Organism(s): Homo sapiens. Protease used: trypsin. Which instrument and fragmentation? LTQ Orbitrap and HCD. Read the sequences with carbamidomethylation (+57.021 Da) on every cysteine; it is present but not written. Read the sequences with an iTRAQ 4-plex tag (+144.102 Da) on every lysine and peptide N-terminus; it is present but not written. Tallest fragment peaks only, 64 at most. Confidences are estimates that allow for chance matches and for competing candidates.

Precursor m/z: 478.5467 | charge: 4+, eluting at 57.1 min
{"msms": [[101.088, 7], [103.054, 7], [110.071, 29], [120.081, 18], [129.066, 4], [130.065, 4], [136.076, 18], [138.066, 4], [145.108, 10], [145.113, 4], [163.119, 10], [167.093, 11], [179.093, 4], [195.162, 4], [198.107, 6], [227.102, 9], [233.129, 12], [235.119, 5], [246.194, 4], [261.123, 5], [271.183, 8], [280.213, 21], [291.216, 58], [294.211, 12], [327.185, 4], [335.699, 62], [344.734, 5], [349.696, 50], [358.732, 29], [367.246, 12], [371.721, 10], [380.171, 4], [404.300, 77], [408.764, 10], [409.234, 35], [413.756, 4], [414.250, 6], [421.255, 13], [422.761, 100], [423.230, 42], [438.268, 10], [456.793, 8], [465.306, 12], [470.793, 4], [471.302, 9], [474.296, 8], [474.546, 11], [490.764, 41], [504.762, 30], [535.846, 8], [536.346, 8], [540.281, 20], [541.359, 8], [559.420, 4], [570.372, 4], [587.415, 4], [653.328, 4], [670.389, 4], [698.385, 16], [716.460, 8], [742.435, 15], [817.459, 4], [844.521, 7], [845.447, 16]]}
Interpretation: KGLEQLLVGGSHLK
Confidence: firm
Elemental formula: C78[13C]9H151N22[15N]3O22 | Share of listed intensity explained: 43% | Cleavages seen: 8 of 13 | Source protein: Collagen alpha-1(VI) chain (COL6A1, P12109) | Protein positions: 135-148 | Residues the ladder does not order: K1-L3, G9-S11
Peaks accounted for: immonium H = 110.071, y3^2 = 271.183, y1 = 291.216, b3^2 = 294.211, b4^2 = 358.732, y6^2 = 371.721, y2 = 404.300, b5-18^2 = 413.756, b5-17^2 = 414.250, y7^2 = 421.255, b5^2 = 422.761, b6-17^2 = 470.793, prec-17^4 = 474.296, prec-17^4 M+1 = 474.546, b7^2 = 535.846, b7^2 M+1 = 536.346, y3 = 541.359, a3 = 559.420, b3 = 587.415, b4 = 716.460, y6 = 742.435, b5 = 844.521